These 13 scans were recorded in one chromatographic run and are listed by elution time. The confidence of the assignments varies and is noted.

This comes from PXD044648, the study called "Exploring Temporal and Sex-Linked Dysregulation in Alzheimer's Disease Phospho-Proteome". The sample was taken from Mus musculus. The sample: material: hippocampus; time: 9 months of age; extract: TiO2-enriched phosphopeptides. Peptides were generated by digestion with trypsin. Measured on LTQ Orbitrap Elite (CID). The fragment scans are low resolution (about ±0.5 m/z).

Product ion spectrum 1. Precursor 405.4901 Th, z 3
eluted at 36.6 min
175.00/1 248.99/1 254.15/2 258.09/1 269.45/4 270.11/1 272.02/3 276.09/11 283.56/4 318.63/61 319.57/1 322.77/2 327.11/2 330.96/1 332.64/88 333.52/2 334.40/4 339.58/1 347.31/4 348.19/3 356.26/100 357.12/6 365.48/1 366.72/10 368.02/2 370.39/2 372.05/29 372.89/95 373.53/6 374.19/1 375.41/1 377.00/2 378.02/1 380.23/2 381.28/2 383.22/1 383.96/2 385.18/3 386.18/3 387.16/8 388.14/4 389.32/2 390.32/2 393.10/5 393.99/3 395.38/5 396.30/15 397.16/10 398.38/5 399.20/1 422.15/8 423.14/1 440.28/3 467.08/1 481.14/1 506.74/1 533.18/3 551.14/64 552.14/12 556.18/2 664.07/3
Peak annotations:
  276.09 y4++
  332.64 b5++
  372.89 precursor-H3PO4+++
  422.15 y3+
  423.14 y3+ 13C
  551.14 y4+
  552.14 y4+ 13C
  664.07 b5+
What it could be:
1) HYS(ph)PVEC(cam)DK: 0.85
2) HY(ph)SPVEC(cam)DK: 0.05
The site of the modification is ambiguous.
Protein's organism: Mus musculus

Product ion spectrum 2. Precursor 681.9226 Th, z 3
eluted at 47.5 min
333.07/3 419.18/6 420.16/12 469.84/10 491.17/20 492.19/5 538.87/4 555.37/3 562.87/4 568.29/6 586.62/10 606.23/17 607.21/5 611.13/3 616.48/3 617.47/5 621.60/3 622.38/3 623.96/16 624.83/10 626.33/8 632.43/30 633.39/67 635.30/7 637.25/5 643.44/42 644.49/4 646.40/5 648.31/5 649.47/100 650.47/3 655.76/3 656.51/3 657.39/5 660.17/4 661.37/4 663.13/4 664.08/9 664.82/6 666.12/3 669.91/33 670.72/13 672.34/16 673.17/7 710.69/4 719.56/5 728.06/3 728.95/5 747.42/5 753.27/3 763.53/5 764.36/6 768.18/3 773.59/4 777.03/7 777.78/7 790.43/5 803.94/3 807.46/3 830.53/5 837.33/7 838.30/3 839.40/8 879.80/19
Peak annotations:
  333.07 y3+
  420.16 y4+
  469.84 y9++
  491.17 y5+
  492.19 y5+ 13C
  555.37 b10-H3PO4++
  606.23 y6+
  607.21 y6+ 13C
  635.30 b11-H3PO4++
  649.47 precursor-H3PO4+++
  753.27 b7+
  807.46 b15-H3PO4++
  837.33 y8+
  838.30 y8+ 13C
What it could be:
1) AKS(ph)PSSDS(ph)WTC(cam)ADASTGR: 0.55
2) AKS(ph)PSS(ph)DSWTC(cam)ADASTGR: 0.10
3) AKSPS(ph)SDS(ph)WTC(cam)ADASTGR: 0.10
4) AKS(ph)PSSDSWT(ph)C(cam)ADASTGR: 0.05
The site of the modification is ambiguous.
Protein's organism: Mus musculus

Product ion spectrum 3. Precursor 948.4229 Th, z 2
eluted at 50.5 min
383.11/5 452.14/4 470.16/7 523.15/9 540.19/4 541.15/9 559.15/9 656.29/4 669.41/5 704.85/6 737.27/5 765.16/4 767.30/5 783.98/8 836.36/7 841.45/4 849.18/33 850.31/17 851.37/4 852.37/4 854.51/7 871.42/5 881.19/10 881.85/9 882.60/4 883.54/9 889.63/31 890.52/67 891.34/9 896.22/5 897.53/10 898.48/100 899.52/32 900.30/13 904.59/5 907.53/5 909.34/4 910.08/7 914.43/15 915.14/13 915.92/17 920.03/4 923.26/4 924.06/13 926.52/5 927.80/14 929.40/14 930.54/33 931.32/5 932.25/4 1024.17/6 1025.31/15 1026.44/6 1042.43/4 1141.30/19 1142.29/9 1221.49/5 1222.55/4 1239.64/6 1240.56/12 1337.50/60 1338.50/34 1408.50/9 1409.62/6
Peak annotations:
  383.11 b4-H2O+
  470.16 b5-H2O+
  541.15 b6-H2O+
  559.15 b6+
  669.41 y11++
  704.85 y12++
  737.27 b8-H2O+
  767.30 y6-H2O+
  783.98 y14++
  836.36 b9-H2O+
  854.51 b9+
  896.22 y7-H2O+
  914.43 y7+
  1025.31 y8-NH3+
  1026.44 y8-NH3+ 13C
  1042.43 y8+
  1141.30 y9+
  1142.29 y9+ 13C
  1239.64 y11-H3PO4+
  1240.56 y10+ or b12+
  1337.50 y11+
  1338.50 y11+ 13C
  1408.50 y12+
  1409.62 y12+ 13C
What it could be:
1) EAEASAPVVQEESS(ph)INR: 0.50
2) EAEASAPVVQEES(ph)SINR: 0.45
The site of the modification is ambiguous.
Protein's organism: Mus musculus

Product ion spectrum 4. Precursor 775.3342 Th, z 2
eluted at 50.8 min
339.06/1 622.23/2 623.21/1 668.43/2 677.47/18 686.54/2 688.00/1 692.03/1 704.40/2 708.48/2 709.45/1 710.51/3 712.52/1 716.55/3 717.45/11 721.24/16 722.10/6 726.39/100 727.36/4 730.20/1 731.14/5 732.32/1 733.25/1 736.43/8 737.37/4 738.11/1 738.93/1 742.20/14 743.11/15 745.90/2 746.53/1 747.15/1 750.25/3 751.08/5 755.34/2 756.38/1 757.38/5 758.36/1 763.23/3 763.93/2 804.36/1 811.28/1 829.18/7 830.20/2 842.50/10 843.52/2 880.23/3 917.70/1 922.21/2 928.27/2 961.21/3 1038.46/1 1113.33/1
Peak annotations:
  721.24 b7+
  722.10 b7+ 13C
  726.39 precursor-H3PO4++
  829.18 y7+
  830.20 y7+ 13C
What it could be:
1) RLS(ph)GGAVPSAS(ph)MTR: 0.45
2) RLS(ph)GGAVPS(ph)ASMTR: 0.30
3) RLS(ph)GGAVPSASMT(ph)R: 0.15
The site of the modification is ambiguous.
Protein's organism: Mus musculus

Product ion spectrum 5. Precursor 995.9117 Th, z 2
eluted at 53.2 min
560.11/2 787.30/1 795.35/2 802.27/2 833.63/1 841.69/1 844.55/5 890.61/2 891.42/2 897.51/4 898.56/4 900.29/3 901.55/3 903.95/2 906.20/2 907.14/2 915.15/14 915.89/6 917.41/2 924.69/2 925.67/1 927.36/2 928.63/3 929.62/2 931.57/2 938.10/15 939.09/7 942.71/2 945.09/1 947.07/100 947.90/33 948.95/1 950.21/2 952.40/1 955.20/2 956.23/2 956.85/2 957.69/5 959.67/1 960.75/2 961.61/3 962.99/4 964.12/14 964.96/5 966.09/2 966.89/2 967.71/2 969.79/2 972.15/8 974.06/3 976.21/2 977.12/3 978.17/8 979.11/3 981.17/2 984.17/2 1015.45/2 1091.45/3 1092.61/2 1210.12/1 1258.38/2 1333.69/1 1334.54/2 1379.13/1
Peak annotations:
  900.29 y8+
  917.41 y9-H3PO4+
  947.07 precursor-H3PO4++
  1091.45 b10+
  1092.61 b10+ 13C
What it could be:
1) LPM(ox)GSQC(cam)SVDLES(ph)ASGEK: 0.45
2) LPM(ox)GSQC(cam)SVDLESAS(ph)GEK: 0.45
The site of the modification is ambiguous.
Protein's organism: Mus musculus

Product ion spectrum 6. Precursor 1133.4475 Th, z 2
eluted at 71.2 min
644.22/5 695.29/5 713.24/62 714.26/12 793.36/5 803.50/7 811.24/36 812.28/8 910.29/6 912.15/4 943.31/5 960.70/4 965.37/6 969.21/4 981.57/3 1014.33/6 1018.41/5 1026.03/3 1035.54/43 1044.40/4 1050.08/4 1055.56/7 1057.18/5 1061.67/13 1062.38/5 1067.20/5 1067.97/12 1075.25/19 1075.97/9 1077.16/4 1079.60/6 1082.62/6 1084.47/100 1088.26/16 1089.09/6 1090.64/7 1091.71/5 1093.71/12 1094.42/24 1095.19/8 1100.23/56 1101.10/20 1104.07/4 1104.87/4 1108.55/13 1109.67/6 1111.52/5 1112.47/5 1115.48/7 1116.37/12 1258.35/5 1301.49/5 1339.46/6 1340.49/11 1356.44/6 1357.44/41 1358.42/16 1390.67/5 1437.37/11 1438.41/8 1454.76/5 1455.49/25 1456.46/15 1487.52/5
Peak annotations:
  713.24 y7-H3PO4+
  811.24 y7+
  910.29 y8+
  1062.38 b10-H2O+
  1084.47 precursor-H3PO4++
  1111.52 b11-H3PO4+
  1112.47 b11-H3PO4+ 13C
  1258.35 b12-H3PO4+
  1301.49 y11+
  1339.46 b12-NH3+
  1356.44 b12+
  1357.44 b13-H3PO4+
  1358.42 b13-H3PO4+ 13C
  1437.37 b13-H2O+
  1454.76 b14-H3PO4+
  1455.49 b13+
  1456.46 b13+ 13C
  1487.52 y13+
What it could be:
1) AS(ph)PITNDGEDEFVPS(ph)DGLDK: 0.85
Protein's organism: Mus musculus

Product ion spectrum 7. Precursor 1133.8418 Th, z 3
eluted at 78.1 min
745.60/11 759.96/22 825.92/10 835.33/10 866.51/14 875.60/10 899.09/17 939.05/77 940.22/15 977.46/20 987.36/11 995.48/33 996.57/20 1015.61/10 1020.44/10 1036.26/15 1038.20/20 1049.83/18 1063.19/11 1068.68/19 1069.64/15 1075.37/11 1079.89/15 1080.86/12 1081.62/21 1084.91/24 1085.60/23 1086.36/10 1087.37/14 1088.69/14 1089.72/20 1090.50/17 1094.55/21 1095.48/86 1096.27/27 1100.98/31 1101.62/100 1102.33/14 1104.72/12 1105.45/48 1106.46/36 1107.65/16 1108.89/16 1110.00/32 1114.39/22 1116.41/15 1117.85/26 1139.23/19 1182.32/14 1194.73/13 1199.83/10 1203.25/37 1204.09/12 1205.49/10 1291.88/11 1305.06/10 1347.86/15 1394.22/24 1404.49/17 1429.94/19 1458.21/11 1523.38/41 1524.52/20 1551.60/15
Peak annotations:
  939.05 y16++
  995.48 b9+
  996.57 b9+ 13C
  1101.62 precursor-H3PO4+++
  1203.25 y21++ or y22-H3PO4++
  1305.06 b24++
  1458.21 y26++
  1523.38 b14+
  1524.52 b14+ 13C
What it could be:
1) ELLEEGPQVQPSSEPEVSSTQEDLFDQS(ph)SK: 0.30
2) ELLEEGPQVQPSSEPEVSSTQEDLFDQSS(ph)K: 0.25
3) ELLEEGPQVQPSSEPEVS(ph)STQEDLFDQSSK: 0.15
4) ELLEEGPQVQPSSEPEVSS(ph)TQEDLFDQSSK: 0.10
The site of the modification is ambiguous.

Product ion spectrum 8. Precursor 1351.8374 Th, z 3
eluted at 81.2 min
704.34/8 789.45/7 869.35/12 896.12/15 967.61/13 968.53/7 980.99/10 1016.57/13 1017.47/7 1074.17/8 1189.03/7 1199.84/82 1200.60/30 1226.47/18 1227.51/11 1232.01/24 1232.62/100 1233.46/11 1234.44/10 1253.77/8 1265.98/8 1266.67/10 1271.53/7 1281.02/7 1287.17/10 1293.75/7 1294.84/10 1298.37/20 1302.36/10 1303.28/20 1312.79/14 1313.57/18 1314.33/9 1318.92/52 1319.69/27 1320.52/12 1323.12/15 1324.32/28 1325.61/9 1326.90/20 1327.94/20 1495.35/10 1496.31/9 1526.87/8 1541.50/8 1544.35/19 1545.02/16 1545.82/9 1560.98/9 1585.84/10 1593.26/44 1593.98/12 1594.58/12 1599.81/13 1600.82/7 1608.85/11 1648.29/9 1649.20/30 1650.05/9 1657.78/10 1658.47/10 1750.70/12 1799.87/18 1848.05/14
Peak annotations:
  789.45 y13-H3PO4++
  869.35 b8+
  896.12 y14++
  967.61 y17-H3PO4++
  1016.57 y17++
  1074.17 y18++
  1199.84 y30+++ or y31-H3PO4+++
  1232.62 y31+++
  1265.98 y32+++
  1318.92 precursor-H3PO4+++
  1325.61 a12+
  1541.50 b27++
  1545.02 y25++
  1593.26 y26++
  1608.85 y27-H3PO4++
  1657.78 y27++
  1658.47 y28-H3PO4++ or y13-NH3+
  1750.70 y29++ or a15+
  1848.05 y31++
What it could be:
1) EETPPSVEPEEEEDT(ph)EDAGLDDWEAMAS(ph)DEEREK: 0.75
2) EETPPS(ph)VEPEEEEDTEDAGLDDWEAMAS(ph)DEEREK: 0.10
3) EET(ph)PPSVEPEEEEDTEDAGLDDWEAMAS(ph)DEEREK: 0.05
The site of the modification is ambiguous.
Protein's organism: Mus musculus

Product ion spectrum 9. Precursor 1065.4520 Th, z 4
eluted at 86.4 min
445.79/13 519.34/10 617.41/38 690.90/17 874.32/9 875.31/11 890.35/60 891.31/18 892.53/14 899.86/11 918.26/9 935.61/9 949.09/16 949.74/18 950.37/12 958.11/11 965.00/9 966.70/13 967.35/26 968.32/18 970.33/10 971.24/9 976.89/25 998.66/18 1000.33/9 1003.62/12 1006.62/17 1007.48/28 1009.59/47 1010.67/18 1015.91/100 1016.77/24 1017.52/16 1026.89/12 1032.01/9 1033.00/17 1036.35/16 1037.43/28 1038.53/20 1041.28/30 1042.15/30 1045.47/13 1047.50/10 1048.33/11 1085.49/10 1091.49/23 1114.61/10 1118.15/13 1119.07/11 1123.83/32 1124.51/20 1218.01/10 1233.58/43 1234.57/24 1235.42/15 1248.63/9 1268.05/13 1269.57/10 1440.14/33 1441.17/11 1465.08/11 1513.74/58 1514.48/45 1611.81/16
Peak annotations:
  445.79 y8++
  519.34 y9++ or b9-H2O++
  617.41 y11++
  690.90 y12++
  890.35 y8+
  891.31 y8+ 13C
  1009.59 b26+++
  1026.89 b19-H3PO4++
  1037.43 y9+
  1038.53 y9+ 13C
  1041.28 precursor-H3PO4++++
  1123.83 b29+++ or b30-H3PO4+++
  1233.58 y11+
  1234.57 y11+ 13C
  1440.14 b25++
  1513.74 b26++
  1514.48 b14-H3PO4+
  1611.81 b28++
What it could be:
1) GDEADDERS(ph)ELVSEGRPVETDS(ph)ESEFPVFPTTLTSDR: 0.20
2) GDEADDERSELVS(ph)EGRPVETDS(ph)ESEFPVFPTTLTSDR: 0.15
3) GDEADDERS(ph)ELVSEGRPVETDSES(ph)EFPVFPTTLTSDR: 0.10
4) GDEADDERS(ph)ELVSEGRPVET(ph)DSESEFPVFPTTLTSDR: 0.10
The site of the modification is ambiguous.

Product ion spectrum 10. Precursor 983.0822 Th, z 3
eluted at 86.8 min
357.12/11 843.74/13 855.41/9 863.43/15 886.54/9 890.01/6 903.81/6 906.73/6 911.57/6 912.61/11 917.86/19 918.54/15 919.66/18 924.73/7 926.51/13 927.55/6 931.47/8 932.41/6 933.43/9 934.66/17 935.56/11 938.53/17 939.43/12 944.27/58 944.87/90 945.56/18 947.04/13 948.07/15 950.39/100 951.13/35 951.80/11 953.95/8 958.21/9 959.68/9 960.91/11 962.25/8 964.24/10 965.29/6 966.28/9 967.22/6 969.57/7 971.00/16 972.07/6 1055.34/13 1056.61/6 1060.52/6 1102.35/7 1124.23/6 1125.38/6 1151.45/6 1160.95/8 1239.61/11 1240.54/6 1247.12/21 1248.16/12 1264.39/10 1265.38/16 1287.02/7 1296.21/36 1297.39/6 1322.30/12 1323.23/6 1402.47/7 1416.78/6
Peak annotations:
  357.12 y3+
  855.41 b7+
  863.43 y15++
  926.51 b8+
  927.55 b8+ 13C
  931.47 y8+
  932.41 y8+ 13C
  944.87 b16++
  947.04 y16++
  950.39 precursor-H3PO4+++
  1055.34 b9+
  1060.52 y9+
  1160.95 y20++
  1239.61 b21++
  1247.12 b22-H3PO4++
  1287.02 b22-H2O++
  1296.21 b22++
What it could be:
1) REDLLDLAES(ph)PNAS(ph)DTEC(cam)GDEIPLK: 0.70
2) REDLLDLAES(ph)PNASDT(ph)EC(cam)GDEIPLK: 0.20
The site of the modification is ambiguous.
Protein's organism: Mus musculus

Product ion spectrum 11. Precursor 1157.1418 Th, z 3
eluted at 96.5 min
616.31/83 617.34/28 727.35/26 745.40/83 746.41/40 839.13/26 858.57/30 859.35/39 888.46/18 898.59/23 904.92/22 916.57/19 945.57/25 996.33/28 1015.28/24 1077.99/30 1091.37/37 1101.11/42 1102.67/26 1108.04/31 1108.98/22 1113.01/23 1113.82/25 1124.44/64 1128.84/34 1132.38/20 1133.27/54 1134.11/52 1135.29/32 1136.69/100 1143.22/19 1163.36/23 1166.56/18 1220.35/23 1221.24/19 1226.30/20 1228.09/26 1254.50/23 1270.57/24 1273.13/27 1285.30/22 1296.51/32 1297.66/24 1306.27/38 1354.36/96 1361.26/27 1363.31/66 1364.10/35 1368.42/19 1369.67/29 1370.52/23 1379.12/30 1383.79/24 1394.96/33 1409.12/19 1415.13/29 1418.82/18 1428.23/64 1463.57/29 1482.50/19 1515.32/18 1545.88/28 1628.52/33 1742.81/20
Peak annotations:
  616.31 y5+
  617.34 y5+ 13C
  727.35 y6-H2O+
  745.40 y6+
  746.41 y6+ 13C
  858.57 y7+
  859.35 b8+
  888.46 y15++
  945.57 y8+
  1077.99 y18++
  1124.44 precursor-H3PO4+++
  1163.36 b20++
  1306.27 y22++
  1354.36 b24-H2O++
  1363.31 b24++
  1418.82 b25-H2O++
  1463.57 y25++
What it could be:
1) DTVNNVDTS(ph)SSDFTMLQEMEEASLEPENEK: 0.30
2) DTVNNVDTSS(ph)SDFTMLQEMEEASLEPENEK: 0.20
3) DTVNNVDTSSS(ph)DFTMLQEMEEASLEPENEK: 0.15
4) DTVNNVDT(ph)SSSDFTMLQEMEEASLEPENEK: 0.10
The site of the modification is ambiguous.

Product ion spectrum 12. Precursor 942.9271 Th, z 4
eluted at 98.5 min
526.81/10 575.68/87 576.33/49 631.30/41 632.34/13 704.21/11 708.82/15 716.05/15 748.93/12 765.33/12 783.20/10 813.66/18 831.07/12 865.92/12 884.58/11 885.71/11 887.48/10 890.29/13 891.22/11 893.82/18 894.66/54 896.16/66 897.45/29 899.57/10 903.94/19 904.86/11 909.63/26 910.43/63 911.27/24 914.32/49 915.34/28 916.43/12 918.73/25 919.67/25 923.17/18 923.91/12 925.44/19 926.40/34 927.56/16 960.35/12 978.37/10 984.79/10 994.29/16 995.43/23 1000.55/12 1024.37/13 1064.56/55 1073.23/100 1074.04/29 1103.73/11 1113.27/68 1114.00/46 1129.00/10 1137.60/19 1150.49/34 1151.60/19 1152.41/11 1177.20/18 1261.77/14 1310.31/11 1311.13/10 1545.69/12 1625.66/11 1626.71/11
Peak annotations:
  575.68 y10++
  887.48 y17++
  914.32 b9+
  915.34 b9+ 13C
  918.73 precursor-H3PO4++++
  925.44 b18-H2O++
  1064.56 y20++
  1113.27 y21++
  1150.49 y10+
  1151.60 y10+ 13C
  1310.31 b26++
What it could be:
1) EGSLGDELLPLGYAEPEPQEGAS(ph)AGAPSPTLELAS(ph)R: 0.20
2) EGS(ph)LGDELLPLGYAEPEPQEGASAGAPSPTLELAS(ph)R: 0.15
3) EGSLGDELLPLGYAEPEPQEGAS(ph)AGAPS(ph)PTLELASR: 0.10
4) EGS(ph)LGDELLPLGYAEPEPQEGASAGAPS(ph)PTLELASR: 0.05
The site of the modification is ambiguous.

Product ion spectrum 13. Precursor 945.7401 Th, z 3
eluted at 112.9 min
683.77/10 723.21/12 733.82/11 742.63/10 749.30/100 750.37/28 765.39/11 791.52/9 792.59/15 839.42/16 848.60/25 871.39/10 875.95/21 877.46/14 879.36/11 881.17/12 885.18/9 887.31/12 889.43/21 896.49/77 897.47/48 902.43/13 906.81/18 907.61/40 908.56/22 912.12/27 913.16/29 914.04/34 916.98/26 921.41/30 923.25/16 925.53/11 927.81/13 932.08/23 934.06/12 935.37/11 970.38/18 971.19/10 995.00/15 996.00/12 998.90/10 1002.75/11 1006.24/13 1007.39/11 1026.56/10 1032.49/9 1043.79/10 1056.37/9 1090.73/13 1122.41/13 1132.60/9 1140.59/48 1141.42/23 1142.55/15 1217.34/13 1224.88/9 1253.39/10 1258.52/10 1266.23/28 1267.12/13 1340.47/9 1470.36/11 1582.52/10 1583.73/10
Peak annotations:
  683.77 y12++
  749.30 y7+
  750.37 y7+ 13C
  848.60 b14++
  896.49 y8+
  897.47 y8+ 13C
  913.16 precursor-H3PO4+++
  921.41 b16-H3PO4++
  970.38 b16++
  995.00 b17-H3PO4++
  1043.79 b17++ or b18-H3PO4++
  1140.59 y10+
  1141.42 y10+ 13C
  1253.39 y11+
  1266.23 b21++
  1340.47 b11+
  1582.52 b13+
What it could be:
1) ES(ph)ETFSDSS(ph)PIEIIDEFPTFVSAK: 0.25
2) ESETFS(ph)DSS(ph)PIEIIDEFPTFVSAK: 0.20
3) ESET(ph)FSDSS(ph)PIEIIDEFPTFVSAK: 0.15
4) ESETFSDS(ph)S(ph)PIEIIDEFPTFVSAK: 0.10
The site of the modification is ambiguous.